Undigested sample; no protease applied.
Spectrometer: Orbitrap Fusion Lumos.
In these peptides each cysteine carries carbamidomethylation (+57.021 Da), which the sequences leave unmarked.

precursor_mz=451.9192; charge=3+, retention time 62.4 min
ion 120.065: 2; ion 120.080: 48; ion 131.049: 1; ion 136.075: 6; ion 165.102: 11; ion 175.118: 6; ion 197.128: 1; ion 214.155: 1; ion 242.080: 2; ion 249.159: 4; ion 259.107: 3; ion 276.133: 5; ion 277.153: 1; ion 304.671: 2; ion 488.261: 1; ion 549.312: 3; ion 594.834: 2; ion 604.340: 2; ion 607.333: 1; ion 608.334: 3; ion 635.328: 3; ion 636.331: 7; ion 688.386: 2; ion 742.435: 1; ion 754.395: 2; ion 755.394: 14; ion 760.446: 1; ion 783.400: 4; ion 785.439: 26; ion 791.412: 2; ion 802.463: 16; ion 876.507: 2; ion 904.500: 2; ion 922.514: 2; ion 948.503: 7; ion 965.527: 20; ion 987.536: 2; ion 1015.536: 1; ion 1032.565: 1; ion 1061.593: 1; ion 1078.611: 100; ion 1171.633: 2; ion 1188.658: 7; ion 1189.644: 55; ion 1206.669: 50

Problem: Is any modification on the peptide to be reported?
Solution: No, nothing to report.

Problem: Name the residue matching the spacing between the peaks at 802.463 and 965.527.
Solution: gap=163.064; residue=tyrosine (Y); residue mass=163.063

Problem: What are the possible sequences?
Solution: FQLYPRNFLR
Match probability: 0.99

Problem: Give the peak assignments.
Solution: y8 at 1078.611; y9-17 at 1189.644; y9 at 1206.669; immonium F at 120.080; y6-17 at 785.439; y7 at 965.527; y6 at 802.463; y7-17 at 948.503; immonium Y at 136.075; y1 at 175.118; b2 at 276.133; int LY-28 at 249.159; b2-17 at 259.107; y4 at 549.312; y5-17 at 688.386; y8-17 at 1061.593; int LY at 277.153

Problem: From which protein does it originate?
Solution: Large ribosomal subunit protein mL41 (MRPL41, Q8IXM3, Homo sapiens), residues 128 to 137.

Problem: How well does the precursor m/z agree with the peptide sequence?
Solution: Theoretical m/z 451.9191; mass error +0.3 ppm.

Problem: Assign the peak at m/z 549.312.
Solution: The peak at m/z 549.312 comes from y4, that is, the last 4 residues (NFLR), charge 1+.